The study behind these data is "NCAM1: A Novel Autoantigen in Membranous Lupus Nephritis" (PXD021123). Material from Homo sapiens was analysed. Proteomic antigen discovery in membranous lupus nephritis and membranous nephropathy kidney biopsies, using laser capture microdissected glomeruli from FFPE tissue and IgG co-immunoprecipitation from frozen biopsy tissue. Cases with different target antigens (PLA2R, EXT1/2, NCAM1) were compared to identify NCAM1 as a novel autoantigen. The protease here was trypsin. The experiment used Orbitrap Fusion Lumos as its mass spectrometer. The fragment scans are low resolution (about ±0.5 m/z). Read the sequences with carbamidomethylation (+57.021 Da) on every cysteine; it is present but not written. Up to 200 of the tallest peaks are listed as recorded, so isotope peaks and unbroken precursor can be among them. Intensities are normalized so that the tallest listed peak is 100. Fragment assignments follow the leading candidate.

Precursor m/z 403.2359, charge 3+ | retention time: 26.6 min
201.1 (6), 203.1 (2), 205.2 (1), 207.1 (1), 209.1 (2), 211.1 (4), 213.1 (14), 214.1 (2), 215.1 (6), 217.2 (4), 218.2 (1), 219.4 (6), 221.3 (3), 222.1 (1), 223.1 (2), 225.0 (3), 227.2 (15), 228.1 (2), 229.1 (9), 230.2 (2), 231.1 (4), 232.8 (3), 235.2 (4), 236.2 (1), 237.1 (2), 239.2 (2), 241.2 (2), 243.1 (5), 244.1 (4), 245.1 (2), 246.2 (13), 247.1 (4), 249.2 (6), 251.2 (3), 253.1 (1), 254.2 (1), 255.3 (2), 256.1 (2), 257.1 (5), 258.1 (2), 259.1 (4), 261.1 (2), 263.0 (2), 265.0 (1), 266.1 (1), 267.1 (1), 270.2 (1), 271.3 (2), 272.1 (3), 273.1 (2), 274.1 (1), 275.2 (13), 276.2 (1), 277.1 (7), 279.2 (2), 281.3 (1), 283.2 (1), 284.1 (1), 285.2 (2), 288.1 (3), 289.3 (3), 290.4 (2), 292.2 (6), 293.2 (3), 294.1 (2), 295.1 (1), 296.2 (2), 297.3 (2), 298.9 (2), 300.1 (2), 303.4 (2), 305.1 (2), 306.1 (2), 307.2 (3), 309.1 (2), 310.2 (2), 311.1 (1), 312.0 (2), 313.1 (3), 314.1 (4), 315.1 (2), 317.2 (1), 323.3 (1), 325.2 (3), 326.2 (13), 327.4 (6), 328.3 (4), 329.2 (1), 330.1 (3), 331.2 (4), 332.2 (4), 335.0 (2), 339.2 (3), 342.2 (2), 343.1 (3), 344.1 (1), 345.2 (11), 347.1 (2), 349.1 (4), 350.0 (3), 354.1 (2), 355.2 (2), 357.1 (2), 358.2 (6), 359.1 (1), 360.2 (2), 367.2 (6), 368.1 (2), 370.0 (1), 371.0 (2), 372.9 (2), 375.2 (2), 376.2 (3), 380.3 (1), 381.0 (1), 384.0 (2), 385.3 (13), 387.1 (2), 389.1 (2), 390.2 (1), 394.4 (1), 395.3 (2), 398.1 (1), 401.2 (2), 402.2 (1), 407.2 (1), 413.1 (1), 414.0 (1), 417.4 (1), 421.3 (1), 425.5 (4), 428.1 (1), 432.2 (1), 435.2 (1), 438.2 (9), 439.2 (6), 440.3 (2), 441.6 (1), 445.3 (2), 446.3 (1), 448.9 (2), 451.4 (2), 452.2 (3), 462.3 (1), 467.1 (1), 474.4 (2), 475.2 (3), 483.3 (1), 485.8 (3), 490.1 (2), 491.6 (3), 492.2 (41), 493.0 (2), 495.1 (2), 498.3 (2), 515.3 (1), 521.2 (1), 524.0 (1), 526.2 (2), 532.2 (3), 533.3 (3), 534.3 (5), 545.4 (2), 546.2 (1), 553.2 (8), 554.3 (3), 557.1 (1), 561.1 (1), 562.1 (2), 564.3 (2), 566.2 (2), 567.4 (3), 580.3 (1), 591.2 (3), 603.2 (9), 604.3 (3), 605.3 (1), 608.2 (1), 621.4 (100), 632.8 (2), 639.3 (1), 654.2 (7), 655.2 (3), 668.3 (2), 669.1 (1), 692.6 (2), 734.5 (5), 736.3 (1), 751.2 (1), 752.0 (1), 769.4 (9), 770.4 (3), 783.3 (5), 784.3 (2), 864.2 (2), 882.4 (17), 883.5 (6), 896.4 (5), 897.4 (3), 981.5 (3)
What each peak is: nothing assigned
Top hit: no peptide assigned
Neutral mass: 1206.686 Da